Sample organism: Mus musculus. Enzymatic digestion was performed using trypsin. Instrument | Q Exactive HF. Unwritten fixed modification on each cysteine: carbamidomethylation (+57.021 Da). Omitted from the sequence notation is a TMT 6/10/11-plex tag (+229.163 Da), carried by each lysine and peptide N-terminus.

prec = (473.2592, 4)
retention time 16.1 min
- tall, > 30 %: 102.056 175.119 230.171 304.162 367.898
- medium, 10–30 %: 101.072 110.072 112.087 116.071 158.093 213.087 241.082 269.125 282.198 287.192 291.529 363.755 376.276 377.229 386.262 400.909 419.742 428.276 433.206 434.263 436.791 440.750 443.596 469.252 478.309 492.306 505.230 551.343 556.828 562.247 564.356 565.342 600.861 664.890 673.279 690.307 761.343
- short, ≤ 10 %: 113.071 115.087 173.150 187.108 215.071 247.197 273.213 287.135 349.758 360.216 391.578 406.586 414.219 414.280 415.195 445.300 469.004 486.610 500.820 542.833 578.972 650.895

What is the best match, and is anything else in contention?
RKEQEAQEEER
Reliability: 0.99

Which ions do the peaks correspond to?
175.12 -> y1, 304.16 -> y2, 433.21 -> y3, 562.25 -> y4, 690.31 -> y5, 761.34 -> y6, 436.79 -> b3++, 291.53 -> b3+++, 500.82 -> b4++, 565.34 -> b5++, 377.23 -> b5+++, 600.86 -> b6++, 400.91 -> b6+++, 664.89 -> b7++, 443.60 -> b7+++, 486.61 -> b8+++, 158.09 -> y1-NH3, 287.14 -> y2-NH3, 415.20 -> y3-H2O, 673.28 -> y5-NH3, 363.76 -> b2-NH3++, 428.28 -> b3-NH3++, 492.31 -> b4-NH3++, 556.83 -> b5-NH3++, 469.00 -> p-NH3++++, 101.07 -> Imm-Q, 102.06 -> Imm-E, 112.09 -> Imm-R-NH3, 230.17 -> whole tag, 469.25 -> p-NH3++++ iso1

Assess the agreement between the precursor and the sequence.
The error is +3.6 ppm relative to the theoretical m/z of 473.2575.

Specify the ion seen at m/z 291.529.
m/z 291.529 corresponds to b3+++, i.e. the first 3 residues (RKE), charge 3+.

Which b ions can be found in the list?
b3, b4, b5, b6, b7 and b8.

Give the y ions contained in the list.
y1, y2, y3, y4, y5 and y6.